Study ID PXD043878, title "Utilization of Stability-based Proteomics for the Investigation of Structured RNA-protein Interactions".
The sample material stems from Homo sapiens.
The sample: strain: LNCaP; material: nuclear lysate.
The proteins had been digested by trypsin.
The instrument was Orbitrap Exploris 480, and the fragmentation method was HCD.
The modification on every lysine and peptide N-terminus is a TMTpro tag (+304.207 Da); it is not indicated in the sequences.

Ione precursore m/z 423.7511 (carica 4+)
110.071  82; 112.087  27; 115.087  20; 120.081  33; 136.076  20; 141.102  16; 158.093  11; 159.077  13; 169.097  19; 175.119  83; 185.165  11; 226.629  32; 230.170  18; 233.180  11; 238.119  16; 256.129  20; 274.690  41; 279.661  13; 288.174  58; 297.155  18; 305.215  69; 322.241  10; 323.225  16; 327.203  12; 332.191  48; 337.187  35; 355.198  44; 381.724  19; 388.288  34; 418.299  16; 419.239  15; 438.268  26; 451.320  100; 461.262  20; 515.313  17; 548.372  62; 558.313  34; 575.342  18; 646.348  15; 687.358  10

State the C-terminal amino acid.
Arginine, R.

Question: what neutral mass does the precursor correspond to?
First m/z − 1.00728, then × 4: 1690.975 Da.

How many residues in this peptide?
Number of residues: 11.

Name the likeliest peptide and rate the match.
RSDVLLEPFRR
Estimated probability: 0.99
Other possibilities: none found

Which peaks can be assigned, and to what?
m/z 175.12: y1
m/z 575.34: y4
m/z 288.17: y4++
m/z 515.31: y8++
m/z 332.19: b3++
m/z 381.72: b4++
m/z 438.27: b5++
m/z 158.09: y1-NH3
m/z 461.26: y3-NH3
m/z 558.31: y4-NH3
m/z 279.66: y4-NH3++
m/z 687.36: y5-NH3
m/z 646.35: b3-NH3
m/z 112.09: immonium R-NH3
m/z 120.08: immonium F
m/z 305.22: whole tag

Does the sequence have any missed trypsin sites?
Missed cleavages: 2; C-terminal to R1 and R10.

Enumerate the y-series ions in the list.
y1, y4 and y8.